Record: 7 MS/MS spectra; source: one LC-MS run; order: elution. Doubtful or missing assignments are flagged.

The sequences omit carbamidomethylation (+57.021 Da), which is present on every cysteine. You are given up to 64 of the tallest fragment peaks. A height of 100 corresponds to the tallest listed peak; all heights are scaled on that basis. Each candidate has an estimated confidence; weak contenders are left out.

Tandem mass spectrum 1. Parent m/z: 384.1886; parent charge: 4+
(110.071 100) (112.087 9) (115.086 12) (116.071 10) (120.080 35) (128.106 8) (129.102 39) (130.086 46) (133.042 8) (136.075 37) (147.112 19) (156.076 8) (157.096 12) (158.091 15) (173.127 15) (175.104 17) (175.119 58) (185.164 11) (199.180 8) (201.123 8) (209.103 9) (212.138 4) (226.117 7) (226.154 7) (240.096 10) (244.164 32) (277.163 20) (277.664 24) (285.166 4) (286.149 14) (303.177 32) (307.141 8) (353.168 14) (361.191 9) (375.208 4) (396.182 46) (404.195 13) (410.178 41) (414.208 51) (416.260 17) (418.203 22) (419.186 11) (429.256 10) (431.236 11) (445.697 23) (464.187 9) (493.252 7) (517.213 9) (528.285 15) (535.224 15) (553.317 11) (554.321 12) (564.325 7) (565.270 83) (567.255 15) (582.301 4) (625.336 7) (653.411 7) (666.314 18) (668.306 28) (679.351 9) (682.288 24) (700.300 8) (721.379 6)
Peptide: EQHSAFHAPPQQR at M+1
Probability correct: 0.99
Marked peaks:
(110.071 100)[immonium H] (112.087 9)[immonium R-NH3] (115.086 12)[unassigned] (116.071 10)[unassigned] (120.080 35)[immonium F] (128.106 8)[unassigned] (129.102 39)[unassigned] (130.086 46)[unassigned] (133.042 8)[unassigned] (136.075 37)[unassigned] (147.112 19)[unassigned] (156.076 8)[unassigned] (157.096 12)[unassigned] (158.091 15)[y1-NH3] (173.127 15)[unassigned] (175.104 17)[unassigned] (175.119 58)[y1] (185.164 11)[unassigned] (199.180 8)[unassigned] (201.123 8)[unassigned] (209.103 9)[internal HA] (212.138 4)[unassigned] (226.117 7)[internal PQ] (226.154 7)[unassigned] (240.096 10)[b2-H2O] (244.164 32)[unassigned] (277.163 20)[unassigned] (277.664 24)[unassigned] (285.166 4)[y2-H2O] (286.149 14)[y2-NH3] (303.177 32)[y2] (307.141 8)[unassigned] (353.168 14)[unassigned] (361.191 9)[unassigned] (375.208 4)[unassigned] (396.182 46)[unassigned] (404.195 13)[unassigned] (410.178 41)[b7-H2O^2] (414.208 51)[y3-NH3] (416.260 17)[unassigned] (418.203 22)[unassigned] (419.186 11)[b7^2] (429.256 10)[unassigned] (431.236 11)[y3] (445.697 23)[b8-H2O^2] (464.187 9)[b4-H2O] (493.252 7)[unassigned] (517.213 9)[unassigned] (528.285 15)[y4] (535.224 15)[b5-H2O] (553.317 11)[unassigned] (554.321 12)[unassigned] (564.325 7)[unassigned] (565.270 83)[unassigned] (567.255 15)[unassigned] (582.301 4)[unassigned] (625.336 7)[y5] (653.411 7)[unassigned] (666.314 18)[unassigned] (668.306 28)[unassigned] (679.351 9)[y6-NH3] (682.288 24)[b6-H2O] (700.300 8)[b6] (721.379 6)[unassigned]

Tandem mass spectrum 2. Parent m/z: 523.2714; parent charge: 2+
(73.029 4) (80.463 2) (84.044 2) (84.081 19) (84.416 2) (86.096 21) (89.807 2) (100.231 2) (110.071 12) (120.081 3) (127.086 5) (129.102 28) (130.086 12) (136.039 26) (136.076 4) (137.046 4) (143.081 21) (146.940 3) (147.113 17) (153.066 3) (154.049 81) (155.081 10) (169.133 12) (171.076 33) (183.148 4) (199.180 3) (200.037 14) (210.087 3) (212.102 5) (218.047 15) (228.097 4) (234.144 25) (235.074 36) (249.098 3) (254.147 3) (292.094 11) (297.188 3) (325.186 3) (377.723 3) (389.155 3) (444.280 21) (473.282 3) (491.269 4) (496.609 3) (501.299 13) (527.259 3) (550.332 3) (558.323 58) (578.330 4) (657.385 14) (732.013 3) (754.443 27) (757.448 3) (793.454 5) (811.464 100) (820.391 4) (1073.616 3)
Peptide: SM(ox)GPVGGPISK
Probability correct: 0.99
Marked peaks:
(73.029 4)[unassigned] (80.463 2)[unassigned] (84.044 2)[unassigned] (84.081 19)[immonium K-NH3] (84.416 2)[unassigned] (86.096 21)[immonium L/I] (89.807 2)[unassigned] (100.231 2)[unassigned] (110.071 12)[unassigned] (120.081 3)[unassigned] (127.086 5)[internal GP-CO] (129.102 28)[y1-H2O] (130.086 12)[y1-NH3] (136.039 26)[unassigned] (136.076 4)[unassigned] (137.046 4)[unassigned] (143.081 21)[unassigned] (146.940 3)[unassigned] (147.113 17)[y1] (153.066 3)[unassigned] (154.049 81)[unassigned] (155.081 10)[internal GP] (169.133 12)[unassigned] (171.076 33)[b2-CH4SO] (183.148 4)[unassigned] (199.180 3)[unassigned] (200.037 14)[unassigned] (210.087 3)[unassigned] (212.102 5)[internal GGP] (218.047 15)[unassigned] (228.097 4)[b3-CH4SO] (234.144 25)[y2] (235.074 36)[b2] (249.098 3)[unassigned] (254.147 3)[internal GPV] (292.094 11)[b3] (297.188 3)[unassigned] (325.186 3)[internal GGPI] (377.723 3)[y8^2] (389.155 3)[b4] (444.280 21)[y4] (473.282 3)[unassigned] (491.269 4)[parent-CH4SO^2] (496.609 3)[unassigned] (501.299 13)[y5] (527.259 3)[unassigned] (550.332 3)[unassigned] (558.323 58)[y6] (578.330 4)[unassigned] (657.385 14)[y7] (732.013 3)[unassigned] (754.443 27)[y8] (757.448 3)[unassigned] (793.454 5)[y9-H2O] (811.464 100)[y9] (820.391 4)[unassigned] (1073.616 3)[unassigned]

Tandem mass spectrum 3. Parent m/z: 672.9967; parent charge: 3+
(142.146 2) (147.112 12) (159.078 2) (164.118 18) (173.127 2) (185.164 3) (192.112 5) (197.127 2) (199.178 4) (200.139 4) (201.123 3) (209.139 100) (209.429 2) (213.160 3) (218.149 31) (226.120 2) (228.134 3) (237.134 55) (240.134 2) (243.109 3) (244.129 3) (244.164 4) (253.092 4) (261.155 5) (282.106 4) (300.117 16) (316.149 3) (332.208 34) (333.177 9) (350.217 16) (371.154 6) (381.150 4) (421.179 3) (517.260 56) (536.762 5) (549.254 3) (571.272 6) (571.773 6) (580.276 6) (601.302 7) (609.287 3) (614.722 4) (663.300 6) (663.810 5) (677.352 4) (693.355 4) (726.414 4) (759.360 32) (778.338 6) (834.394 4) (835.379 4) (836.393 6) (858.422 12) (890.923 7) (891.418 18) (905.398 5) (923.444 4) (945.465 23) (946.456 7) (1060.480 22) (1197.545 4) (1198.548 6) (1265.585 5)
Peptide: HVIINN(deam)GAHDSVGGQPSDAK
Probability correct: 0.85
Other candidates: HVIIN(deam)NGAHDSVGGQPSDAK, probability 0.15
The doubt is over which residue is modified.
Marked peaks for the leading candidate:
(142.146 2)[unassigned] (147.112 12)[y1] (159.078 2)[unassigned] (164.118 18)[unassigned] (173.127 2)[unassigned] (185.164 3)[internal VI-CO] (192.112 5)[unassigned] (197.127 2)[unassigned] (199.178 4)[unassigned] (200.139 4)[y2-H2O] (201.123 3)[y2-NH3] (209.139 100)[a2] (209.429 2)[unassigned] (213.160 3)[internal VI] (218.149 31)[y2] (226.120 2)[internal QP] (228.134 3)[internal IN] (237.134 55)[b2] (240.134 2)[unassigned] (243.109 3)[internal GGQ] (244.129 3)[internal SVG] (244.164 4)[unassigned] (253.092 4)[internal HD] (261.155 5)[unassigned] (282.106 4)[internal PSD-H2O] (300.117 16)[internal PSD] (316.149 3)[y3-NH3] (332.208 34)[b3-H2O] (333.177 9)[y3] (350.217 16)[b3] (371.154 6)[internal PSDA] (381.150 4)[internal N(deam)GAH] (421.179 3)[unassigned] (517.260 56)[y5] (536.762 5)[b10^2] (549.254 3)[unassigned] (571.272 6)[b11-H2O^2] (571.773 6)[b11-H2O^2 M+1] (580.276 6)[b11^2] (601.302 7)[unassigned] (609.287 3)[unassigned] (614.722 4)[unassigned] (663.300 6)[y14^2] (663.810 5)[unassigned] (677.352 4)[unassigned] (693.355 4)[unassigned] (726.414 4)[unassigned] (759.360 32)[y8] (778.338 6)[unassigned] (834.394 4)[unassigned] (835.379 4)[unassigned] (836.393 6)[unassigned] (858.422 12)[y9] (890.923 7)[y18^2] (891.418 18)[b18-H2O^2] (905.398 5)[unassigned] (923.444 4)[unassigned] (945.465 23)[y10] (946.456 7)[unassigned] (1060.480 22)[y11] (1197.545 4)[y12] (1198.548 6)[y12 M+1] (1265.585 5)[unassigned]

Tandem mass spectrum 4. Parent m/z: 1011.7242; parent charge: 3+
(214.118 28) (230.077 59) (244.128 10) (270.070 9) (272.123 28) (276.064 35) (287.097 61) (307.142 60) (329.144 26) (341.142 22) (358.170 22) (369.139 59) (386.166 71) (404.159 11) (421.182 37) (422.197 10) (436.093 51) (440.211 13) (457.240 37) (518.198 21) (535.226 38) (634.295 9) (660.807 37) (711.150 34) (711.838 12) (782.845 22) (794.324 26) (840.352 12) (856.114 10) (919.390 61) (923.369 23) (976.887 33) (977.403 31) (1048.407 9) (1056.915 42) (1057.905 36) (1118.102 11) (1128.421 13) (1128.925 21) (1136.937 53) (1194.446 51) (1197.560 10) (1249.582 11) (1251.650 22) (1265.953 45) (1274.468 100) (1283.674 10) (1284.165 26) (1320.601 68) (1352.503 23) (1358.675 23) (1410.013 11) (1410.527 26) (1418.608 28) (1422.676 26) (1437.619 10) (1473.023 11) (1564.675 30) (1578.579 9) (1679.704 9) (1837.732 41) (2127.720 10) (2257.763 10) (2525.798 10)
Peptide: VNDGVCDCCDGTDEDAGRIECVNNCK at M+1
Probability correct: 0.99
Marked peaks:
(214.118 28)[b2] (230.077 59)[internal ND] (244.128 10)[unassigned] (270.070 9)[unassigned] (272.123 28)[internal DGV] (276.064 35)[internal CD] (287.097 61)[internal NDG] (307.142 60)[y2] (329.144 26)[b3] (341.142 22)[unassigned] (358.170 22)[a4] (369.139 59)[b4-NH3] (386.166 71)[b4] (404.159 11)[y3-NH3] (421.182 37)[y3] (422.197 10)[unassigned] (436.093 51)[internal CDC] (440.211 13)[unassigned] (457.240 37)[unassigned] (518.198 21)[y4-NH3] (535.226 38)[y4] (634.295 9)[y5] (660.807 37)[y11^2] (711.150 34)[unassigned] (711.838 12)[unassigned] (782.845 22)[y13^2] (794.324 26)[y6] (840.352 12)[y14^2] (856.114 10)[unassigned] (919.390 61)[y16^2] (923.369 23)[y7] (976.887 33)[unassigned] (977.403 31)[unassigned] (1048.407 9)[y18-NH3^2] (1056.915 42)[y18^2] (1057.905 36)[unassigned] (1118.102 11)[unassigned] (1128.421 13)[y19-NH3^2] (1128.925 21)[y19-NH3^2 M+1] (1136.937 53)[y19^2] (1194.446 51)[y20^2] (1197.560 10)[unassigned] (1249.582 11)[y10] (1251.650 22)[unassigned] (1265.953 45)[y21-NH3^2] (1274.468 100)[y21^2] (1283.674 10)[unassigned] (1284.165 26)[unassigned] (1320.601 68)[y11] (1352.503 23)[y23^2] (1358.675 23)[unassigned] (1410.013 11)[y24^2] (1410.527 26)[y24^2 M+1] (1418.608 28)[y12-NH3] (1422.676 26)[unassigned] (1437.619 10)[unassigned] (1473.023 11)[unassigned] (1564.675 30)[y13] (1578.579 9)[unassigned] (1679.704 9)[y14] (1837.732 41)[unassigned] (2127.720 10)[unassigned] (2257.763 10)[unassigned] (2525.798 10)[unassigned]

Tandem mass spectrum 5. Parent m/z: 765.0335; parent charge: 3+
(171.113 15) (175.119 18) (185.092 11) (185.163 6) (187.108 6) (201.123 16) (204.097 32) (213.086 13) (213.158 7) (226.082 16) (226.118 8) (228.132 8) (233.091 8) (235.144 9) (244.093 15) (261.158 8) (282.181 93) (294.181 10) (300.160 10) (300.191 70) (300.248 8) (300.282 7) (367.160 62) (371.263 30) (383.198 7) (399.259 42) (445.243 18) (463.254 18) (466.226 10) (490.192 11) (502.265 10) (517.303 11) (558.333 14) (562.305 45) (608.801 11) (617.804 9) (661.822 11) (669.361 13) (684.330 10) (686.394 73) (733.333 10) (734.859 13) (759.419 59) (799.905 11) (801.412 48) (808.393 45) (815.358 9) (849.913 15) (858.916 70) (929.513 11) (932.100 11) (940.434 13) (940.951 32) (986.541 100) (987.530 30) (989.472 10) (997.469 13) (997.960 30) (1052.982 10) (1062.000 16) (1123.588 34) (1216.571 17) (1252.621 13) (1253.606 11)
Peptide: GLENYTFTDEHGKDQGVNVR(me)
Probability correct: 0.50
Marked peaks:
(171.113 15)[b2] (175.119 18)[unassigned] (185.092 11)[unassigned] (185.163 6)[unassigned] (187.108 6)[unassigned] (201.123 16)[unassigned] (204.097 32)[unassigned] (213.086 13)[unassigned] (213.158 7)[unassigned] (226.082 16)[internal EN-H2O] (226.118 8)[unassigned] (228.132 8)[unassigned] (233.091 8)[unassigned] (235.144 9)[unassigned] (244.093 15)[internal EN] (261.158 8)[unassigned] (282.181 93)[unassigned] (294.181 10)[unassigned] (300.160 10)[b3] (300.191 70)[unassigned] (300.248 8)[unassigned] (300.282 7)[unassigned] (367.160 62)[unassigned] (371.263 30)[unassigned] (383.198 7)[unassigned] (399.259 42)[unassigned] (445.243 18)[unassigned] (463.254 18)[unassigned] (466.226 10)[unassigned] (490.192 11)[unassigned] (502.265 10)[unassigned] (517.303 11)[unassigned] (558.333 14)[y5] (562.305 45)[y10^2] (608.801 11)[unassigned] (617.804 9)[unassigned] (661.822 11)[unassigned] (669.361 13)[y6-NH3] (684.330 10)[y12^2] (686.394 73)[y6] (733.333 10)[unassigned] (734.859 13)[y13^2] (759.419 59)[unassigned] (799.905 11)[unassigned] (801.412 48)[y7] (808.393 45)[y14^2] (815.358 9)[unassigned] (849.913 15)[y15-H2O^2] (858.916 70)[y15^2] (929.513 11)[y8] (932.100 11)[unassigned] (940.434 13)[y16^2] (940.951 32)[unassigned] (986.541 100)[y9] (987.530 30)[unassigned] (989.472 10)[unassigned] (997.469 13)[y17^2] (997.960 30)[unassigned] (1052.982 10)[b19^2] (1062.000 16)[y18^2] (1123.588 34)[y10] (1216.571 17)[unassigned] (1252.621 13)[y11] (1253.606 11)[unassigned]

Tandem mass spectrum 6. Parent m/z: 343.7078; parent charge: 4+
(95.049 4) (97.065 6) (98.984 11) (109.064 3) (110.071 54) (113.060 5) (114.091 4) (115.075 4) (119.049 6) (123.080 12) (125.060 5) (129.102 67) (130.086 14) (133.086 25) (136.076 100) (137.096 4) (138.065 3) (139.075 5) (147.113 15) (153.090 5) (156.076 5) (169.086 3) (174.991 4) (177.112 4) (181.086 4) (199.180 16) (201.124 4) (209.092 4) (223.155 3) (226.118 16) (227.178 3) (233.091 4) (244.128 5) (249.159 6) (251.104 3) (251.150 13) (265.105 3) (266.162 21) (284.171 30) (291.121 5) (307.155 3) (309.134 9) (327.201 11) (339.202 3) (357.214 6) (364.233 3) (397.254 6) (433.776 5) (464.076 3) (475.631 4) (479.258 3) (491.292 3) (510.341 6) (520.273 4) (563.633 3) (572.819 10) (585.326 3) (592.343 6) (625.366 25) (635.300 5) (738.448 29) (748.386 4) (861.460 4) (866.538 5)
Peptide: ILYDKLDILHK at M+1
Probability correct: 0.99
Marked peaks:
(95.049 4)[unassigned] (97.065 6)[unassigned] (98.984 11)[unassigned] (109.064 3)[unassigned] (110.071 54)[immonium H] (113.060 5)[unassigned] (114.091 4)[unassigned] (115.075 4)[unassigned] (119.049 6)[unassigned] (123.080 12)[unassigned] (125.060 5)[unassigned] (129.102 67)[y1-H2O] (130.086 14)[y1-NH3] (133.086 25)[unassigned] (136.076 100)[immonium Y] (137.096 4)[unassigned] (138.065 3)[unassigned] (139.075 5)[unassigned] (147.113 15)[y1] (153.090 5)[unassigned] (156.076 5)[unassigned] (169.086 3)[unassigned] (174.991 4)[unassigned] (177.112 4)[unassigned] (181.086 4)[unassigned] (199.180 16)[a2] (201.124 4)[unassigned] (209.092 4)[unassigned] (223.155 3)[internal LH-CO] (226.118 16)[unassigned] (227.178 3)[b2] (233.091 4)[unassigned] (244.128 5)[internal DK] (249.159 6)[unassigned] (251.104 3)[unassigned] (251.150 13)[internal LH] (265.105 3)[unassigned] (266.162 21)[y2-H2O] (284.171 30)[y2] (291.121 5)[unassigned] (307.155 3)[unassigned] (309.134 9)[unassigned] (327.201 11)[unassigned] (339.202 3)[parent-NH3^4] (357.214 6)[internal DKL] (364.233 3)[internal ILH] (397.254 6)[y3] (433.776 5)[y7^2] (464.076 3)[unassigned] (475.631 4)[unassigned] (479.258 3)[internal DILH] (491.292 3)[y8^2] (510.341 6)[y4] (520.273 4)[internal LYDK] (563.633 3)[unassigned] (572.819 10)[y9^2] (585.326 3)[unassigned] (592.343 6)[unassigned] (625.366 25)[y5] (635.300 5)[unassigned] (738.448 29)[y6] (748.386 4)[unassigned] (861.460 4)[b7] (866.538 5)[y7]

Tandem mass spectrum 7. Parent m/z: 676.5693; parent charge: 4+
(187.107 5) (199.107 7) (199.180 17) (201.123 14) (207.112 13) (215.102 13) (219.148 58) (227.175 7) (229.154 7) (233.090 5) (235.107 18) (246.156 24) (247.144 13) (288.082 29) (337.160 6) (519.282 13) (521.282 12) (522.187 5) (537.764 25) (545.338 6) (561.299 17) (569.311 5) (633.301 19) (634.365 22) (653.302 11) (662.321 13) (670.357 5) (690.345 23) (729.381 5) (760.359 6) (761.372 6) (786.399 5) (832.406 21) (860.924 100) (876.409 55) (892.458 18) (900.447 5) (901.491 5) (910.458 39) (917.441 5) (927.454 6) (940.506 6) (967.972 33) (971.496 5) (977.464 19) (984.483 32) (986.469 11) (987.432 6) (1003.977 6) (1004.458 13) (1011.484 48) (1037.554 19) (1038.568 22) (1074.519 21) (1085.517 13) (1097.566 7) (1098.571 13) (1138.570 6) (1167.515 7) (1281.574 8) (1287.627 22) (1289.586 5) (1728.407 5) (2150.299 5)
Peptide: FVDGDFSDVGGYRPCEQEVIKER at M+1
Probability correct: 0.90
Marked peaks:
(187.107 5)[unassigned] (199.107 7)[unassigned] (199.180 17)[unassigned] (201.123 14)[unassigned] (207.112 13)[unassigned] (215.102 13)[unassigned] (219.148 58)[a2] (227.175 7)[unassigned] (229.154 7)[unassigned] (233.090 5)[unassigned] (235.107 18)[unassigned] (246.156 24)[unassigned] (247.144 13)[b2] (288.082 29)[internal DGD] (337.160 6)[unassigned] (519.282 13)[unassigned] (521.282 12)[unassigned] (522.187 5)[unassigned] (537.764 25)[unassigned] (545.338 6)[y4] (561.299 17)[unassigned] (569.311 5)[unassigned] (633.301 19)[unassigned] (634.365 22)[unassigned] (653.302 11)[unassigned] (662.321 13)[unassigned] (670.357 5)[unassigned] (690.345 23)[unassigned] (729.381 5)[unassigned] (760.359 6)[unassigned] (761.372 6)[unassigned] (786.399 5)[unassigned] (832.406 21)[y13^2] (860.924 100)[y14^2] (876.409 55)[unassigned] (892.458 18)[unassigned] (900.447 5)[unassigned] (901.491 5)[unassigned] (910.458 39)[y15^2] (917.441 5)[unassigned] (927.454 6)[unassigned] (940.506 6)[unassigned] (967.972 33)[y16^2] (971.496 5)[unassigned] (977.464 19)[unassigned] (984.483 32)[unassigned] (986.469 11)[unassigned] (987.432 6)[unassigned] (1003.977 6)[unassigned] (1004.458 13)[unassigned] (1011.484 48)[y17^2] (1037.554 19)[unassigned] (1038.568 22)[unassigned] (1074.519 21)[unassigned] (1085.517 13)[unassigned] (1097.566 7)[unassigned] (1098.571 13)[unassigned] (1138.570 6)[unassigned] (1167.515 7)[unassigned] (1281.574 8)[unassigned] (1287.627 22)[y10] (1289.586 5)[unassigned] (1728.407 5)[unassigned] (2150.299 5)[unassigned]

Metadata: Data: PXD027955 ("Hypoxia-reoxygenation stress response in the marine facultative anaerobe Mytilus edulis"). Source organism: Mytilus edulis. Experimental condition: material: digestive gland mitochondria; extract: phosphoprotein enrichment; treatment: normoxic control. Proteins were proteolysed with trypsin. Measured on Q Exactive.